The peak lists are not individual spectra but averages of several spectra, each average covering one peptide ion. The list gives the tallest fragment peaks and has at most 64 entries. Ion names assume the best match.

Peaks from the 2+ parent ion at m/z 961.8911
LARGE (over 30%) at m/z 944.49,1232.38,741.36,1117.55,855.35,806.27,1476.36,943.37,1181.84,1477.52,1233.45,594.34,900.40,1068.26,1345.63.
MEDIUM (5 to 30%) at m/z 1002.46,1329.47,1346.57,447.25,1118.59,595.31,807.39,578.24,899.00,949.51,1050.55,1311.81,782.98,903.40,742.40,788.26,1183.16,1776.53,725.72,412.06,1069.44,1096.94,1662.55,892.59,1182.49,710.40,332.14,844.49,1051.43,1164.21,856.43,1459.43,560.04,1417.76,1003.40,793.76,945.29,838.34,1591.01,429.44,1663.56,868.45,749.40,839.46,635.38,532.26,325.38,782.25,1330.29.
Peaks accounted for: y3 or a3 at 332.14, y4 at 447.25, b5 at 578.24, y5 at 594.34, y6 at 741.36, y6 13C at 742.40, y13++ at 782.25, b7-H2O at 788.26, b7 at 806.27, b7 13C at 807.39, y7-NH3 at 838.34, y7 at 855.35, y7 13C at 856.43, b8-H2O at 903.40, y8 at 1002.46, y8 13C at 1003.40, b9 at 1068.26, b9 13C at 1069.44, y9 at 1117.55, y9 13C at 1118.59, b10 at 1182.49, y10 at 1232.38, y10 13C at 1233.45, b11 at 1329.47, b11 13C at 1330.29, y11 at 1345.63, y11 13C at 1346.57, b12-NH3 at 1459.43, b14 at 1662.55, b14 13C at 1663.56, b15 at 1776.53
Potential peptides:
#1 DDEM(ox)ALDDFNFFDANK (confidence 0.99)
Matched intensity: 55%
Bond coverage: 11 of 15
Source protein: Endoplasmic reticulum-resident calcium binding protein (ERC, Q8IIR7)
Residues: 211-226
Taxon: Plasmodium falciparum

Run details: Sample origin: Plasmodium falciparum. The technique used to fragment the peptides was CID. MS2 resolution: low (0.5 m/z tolerance).